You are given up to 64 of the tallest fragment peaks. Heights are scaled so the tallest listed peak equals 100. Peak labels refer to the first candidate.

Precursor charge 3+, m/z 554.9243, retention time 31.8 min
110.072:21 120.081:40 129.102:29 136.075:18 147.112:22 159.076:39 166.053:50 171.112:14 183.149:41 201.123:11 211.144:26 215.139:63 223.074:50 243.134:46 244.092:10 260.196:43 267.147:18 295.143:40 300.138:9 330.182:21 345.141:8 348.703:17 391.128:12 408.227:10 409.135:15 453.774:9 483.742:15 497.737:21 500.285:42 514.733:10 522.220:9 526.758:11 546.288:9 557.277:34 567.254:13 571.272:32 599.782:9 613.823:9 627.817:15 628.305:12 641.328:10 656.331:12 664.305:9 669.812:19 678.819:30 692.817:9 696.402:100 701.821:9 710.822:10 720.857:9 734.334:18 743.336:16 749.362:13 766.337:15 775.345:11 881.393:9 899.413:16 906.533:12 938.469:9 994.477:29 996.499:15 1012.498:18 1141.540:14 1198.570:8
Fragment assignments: imm H 110.072, imm F 120.081, imm Y 136.075, y2-CH4SO 159.076, y1 166.053, a2 215.139, y2 223.074, b2 243.134, int GEG 244.092, y4-CH4SO 345.141, y4-H2O 391.128, y4 409.135, b8 2+ 497.737, y5 522.220, b9 2+ 571.272, b10 2+ 627.817, b11 2+ 656.331, y12-CH4SO 2+ 678.819, y12-H2O 2+ 701.821, y12 2+ 710.822, b12 2+ 720.857, y13-CH4SO 2+ 743.336, b13 2+ 749.362, y13-H2O 2+ 766.337, y13 2+ 775.345, b8 994.477, b9 1141.540
Likeliest peptide: IESYLHNHFIGEGM[+15.9949]
Confidence: 99%
PTMs: oxidation on M14; Chemical formula: C74H107N19O23S; Calculated mass: 1661.7508 Da; Intensity explained: 46%; Measured neutral mass: 1661.751 Da; Specificity: one end was not made by the enzyme; Order taken from the database: S3-H8

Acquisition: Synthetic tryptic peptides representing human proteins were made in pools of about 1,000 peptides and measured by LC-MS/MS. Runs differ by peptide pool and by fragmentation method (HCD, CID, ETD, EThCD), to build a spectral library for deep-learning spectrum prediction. Conditions of this sample: run type: standard; material: synthetic tryptic peptide pool. Precursors were fragmented using HCD; instrument: Orbitrap Fusion ETD. The peptides are synthetic standards.